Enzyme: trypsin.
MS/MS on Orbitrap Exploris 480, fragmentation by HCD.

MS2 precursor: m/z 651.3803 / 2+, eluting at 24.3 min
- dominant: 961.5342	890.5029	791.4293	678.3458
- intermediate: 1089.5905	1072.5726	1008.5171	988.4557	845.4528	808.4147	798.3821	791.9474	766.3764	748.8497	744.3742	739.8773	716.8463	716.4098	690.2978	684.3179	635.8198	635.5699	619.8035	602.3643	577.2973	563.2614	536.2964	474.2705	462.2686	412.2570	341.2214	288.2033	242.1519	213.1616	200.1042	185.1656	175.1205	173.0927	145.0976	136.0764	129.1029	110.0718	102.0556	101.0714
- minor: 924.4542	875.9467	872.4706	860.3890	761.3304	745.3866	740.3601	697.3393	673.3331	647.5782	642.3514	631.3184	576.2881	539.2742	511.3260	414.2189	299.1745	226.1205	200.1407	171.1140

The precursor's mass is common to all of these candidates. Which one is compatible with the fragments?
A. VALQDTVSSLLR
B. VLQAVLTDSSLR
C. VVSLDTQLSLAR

B
Number of matched b and y ions: 5 for A, 13 for B and 1 for C.

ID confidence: confident, 99%
Explained peaks: 175.1205 y1+, 288.2033 y2+, 462.2686 y4+, 577.2973 y5+, 678.3458 y6+, 791.4293 y7+, 890.5029 y8+, 961.5342 y9+, 1089.5905 y10+, 213.1616 b2+, 341.2214 b3+, 412.2570 b4+, 511.3260 b5+, 1072.5726 y10-NH3+, 536.2964 y10-H2O++, 185.1656 a2+, 171.1140 int. AV, 200.1042 int. QA, 242.1519 int. LQ, 299.1745 int. QAV, 101.0714 immonium Q
Probable second peptide in the scan: RAGEM(ox)EAVQHLEEVYENKGEIR/4 at m/z 651.57, with 474.2705 y4+, 602.3643 y5+, 716.4098 y6+, 761.3304 b7+, 845.4528 y7+, 988.4557 b9+, 1008.5171 y8+